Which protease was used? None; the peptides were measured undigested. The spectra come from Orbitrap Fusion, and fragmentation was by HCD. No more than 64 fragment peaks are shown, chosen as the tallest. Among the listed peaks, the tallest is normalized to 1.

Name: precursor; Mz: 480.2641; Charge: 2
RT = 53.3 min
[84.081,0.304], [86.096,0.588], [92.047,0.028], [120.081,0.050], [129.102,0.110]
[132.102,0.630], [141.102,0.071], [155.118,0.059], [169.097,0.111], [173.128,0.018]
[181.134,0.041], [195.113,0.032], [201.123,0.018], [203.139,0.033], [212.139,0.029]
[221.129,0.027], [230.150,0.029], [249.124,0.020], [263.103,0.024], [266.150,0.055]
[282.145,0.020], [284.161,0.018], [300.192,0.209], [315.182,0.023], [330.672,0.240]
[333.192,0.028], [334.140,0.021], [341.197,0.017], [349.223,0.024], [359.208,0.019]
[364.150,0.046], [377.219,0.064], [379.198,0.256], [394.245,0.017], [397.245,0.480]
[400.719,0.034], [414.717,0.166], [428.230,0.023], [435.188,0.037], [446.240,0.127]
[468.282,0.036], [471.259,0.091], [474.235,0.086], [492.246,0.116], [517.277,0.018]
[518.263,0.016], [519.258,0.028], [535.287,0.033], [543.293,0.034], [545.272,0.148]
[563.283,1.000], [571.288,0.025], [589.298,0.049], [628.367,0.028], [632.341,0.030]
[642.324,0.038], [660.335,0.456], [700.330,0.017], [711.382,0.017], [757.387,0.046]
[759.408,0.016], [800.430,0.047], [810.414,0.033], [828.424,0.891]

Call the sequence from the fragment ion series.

At charge 2+, a precursor m/z of 480.2641 gives a neutral mass of 958.514 Da.

Reading the y ions from the C-terminus, with water plus a proton (19.018) as the start:
y1 132.102: +113.084 = L/I
y2 203.139: +71.037 = A
y3 300.192: +97.053 = P
y4 397.245: +97.053 = P
y5 468.282: +71.037 = A
The gap from the last y ion to the whole peptide (MH+) is 491.24, which corresponds to a gap of unknown composition

Start at 1.007 (a proton) and follow the b series from the N-terminus:
b2 230.150: +229.143 = a mass that would fit K + T
b3 377.219: +147.069 = F
b4 492.246: +115.027 = D
b5 563.283: +71.037 = A
b6 660.335: +97.052 = P
b7 757.387: +97.052 = P
b8 828.424: +71.037 = A
From the final b ion to the full peptide (MH+, water subtracted): 113.09 = L/I

Result: [229.143 Da]FDAPPAL, incomplete where a mass is shown. L = Leu or Ile.

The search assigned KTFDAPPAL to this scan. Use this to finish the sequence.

Gap 229.143 -> KT (229.143)
The whole peptide comes to 958.512 Da, against 958.514 measured.

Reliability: very high
Fragment annotation: 84.081 [Imm-K-NH3] | 86.096 [Imm-L/I] | 120.081 [Imm-F] | 132.102 [y1] | 141.102 [AP-CO internal] | 169.097 [AP internal] | 195.113 [PP internal] | 203.139 [y2] | 212.139 [b2-H2O] | 221.129 [TF-CO internal] | 230.150 [b2] | 249.124 [TF internal] | 263.103 [FD internal] | 266.150 [APP internal] | 282.145 [b5 2+] | 300.192 [y3] | 330.672 [b6 2+] | 334.140 [FDA internal] | 349.223 [a3] | 359.208 [b3-H2O] | 364.150 [TFD internal] | 377.219 [b3] | 379.198 [b7 2+] | 397.245 [y4] | 414.717 [b8 2+] | 435.188 [TFDA internal] | 468.282 [y5] | 471.259 [precursor-H2O 2+] | 474.235 [b4-H2O] | 492.246 [b4] | 535.287 [a5] | 545.272 [b5-H2O] | 563.283 [b5] | 632.341 [a6] | 642.324 [b6-H2O] | 660.335 [b6] | 757.387 [b7] | 800.430 [a8] | 810.414 [b8-H2O] | 828.424 [b8]